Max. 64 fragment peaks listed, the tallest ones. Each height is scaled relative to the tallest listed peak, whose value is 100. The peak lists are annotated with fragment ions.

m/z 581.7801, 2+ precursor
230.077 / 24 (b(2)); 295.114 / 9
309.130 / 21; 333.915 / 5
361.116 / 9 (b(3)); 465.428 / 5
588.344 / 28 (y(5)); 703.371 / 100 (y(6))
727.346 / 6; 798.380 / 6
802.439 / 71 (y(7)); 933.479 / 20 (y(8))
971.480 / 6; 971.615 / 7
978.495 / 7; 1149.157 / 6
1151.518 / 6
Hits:
1. DNMVDTIAQR (90%)
Elemental formula: C46H79N15O18S; Error: +0.7 ppm; Matched intensity: 75%; Bonds covered: 4 of 9; Residues the ladder does not order: D1-N2, T6-R10

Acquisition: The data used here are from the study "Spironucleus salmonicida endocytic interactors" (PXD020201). The sample under study is from Spironucleus salmonicida. Proteins were proteolysed with trypsin. Instrument used: Orbitrap Fusion Lumos.